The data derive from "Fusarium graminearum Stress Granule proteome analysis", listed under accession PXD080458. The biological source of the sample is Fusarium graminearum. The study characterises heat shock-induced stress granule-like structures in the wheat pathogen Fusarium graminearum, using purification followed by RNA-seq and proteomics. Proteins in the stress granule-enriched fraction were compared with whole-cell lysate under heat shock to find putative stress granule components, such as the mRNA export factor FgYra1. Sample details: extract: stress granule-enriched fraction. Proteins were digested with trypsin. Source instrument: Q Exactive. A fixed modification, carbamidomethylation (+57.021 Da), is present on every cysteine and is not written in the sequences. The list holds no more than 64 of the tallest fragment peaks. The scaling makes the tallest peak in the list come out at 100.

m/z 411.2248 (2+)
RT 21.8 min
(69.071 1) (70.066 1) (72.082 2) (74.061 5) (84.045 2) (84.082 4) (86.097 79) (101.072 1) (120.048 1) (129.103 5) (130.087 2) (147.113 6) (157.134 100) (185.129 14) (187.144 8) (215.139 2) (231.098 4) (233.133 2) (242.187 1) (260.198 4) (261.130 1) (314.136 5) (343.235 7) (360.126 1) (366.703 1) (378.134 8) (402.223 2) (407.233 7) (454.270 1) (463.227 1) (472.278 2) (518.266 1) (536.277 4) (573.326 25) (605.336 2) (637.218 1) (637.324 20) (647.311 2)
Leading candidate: AITEM(ox)LK
Estimated probability: 99%
PTMs: oxidation on M5 | Formula: C35H64N8O12S | Theoretical neutral mass: 820.4364 Da | Precursor mass error: -1.7 ppm | Share of listed intensity explained: 94% | Species: Gibberella zeae | Measured neutral mass: 820.435 Da | Residues whose order the peaks leave open: A1-I2
Labelled peaks:
(69.071 1)(none) (70.066 1)(none) (72.082 2)(none) (74.061 5)(T immonium) (84.045 2)(E-18 immonium) (84.082 4)(K-17 immonium) (86.097 79)(L/I immonium) (101.072 1)(none) (120.048 1)(none) (129.103 5)(y1-18) (130.087 2)(y1-17) (147.113 6)(y1) (157.134 100)(a2) (185.129 14)(b2) (187.144 8)(internal IT-28) (215.139 2)(internal IT) (231.098 4)(internal TE) (233.133 2)(none) (242.187 1)(y2-18) (260.198 4)(y2) (261.130 1)(none) (314.136 5)(none) (343.235 7)(y3-64) (360.126 1)(internal TEM(ox)-18) (366.703 1)(y6-18^2) (378.134 8)(internal TEM(ox)) (402.223 2)(precursor-18^2) (407.233 7)(y3) (454.270 1)(none) (463.227 1)(none) (472.278 2)(y4-64) (518.266 1)(y4-18) (536.277 4)(y4) (573.326 25)(y5-64) (605.336 2)(none) (637.218 1)(none) (637.324 20)(y5) (647.311 2)(none)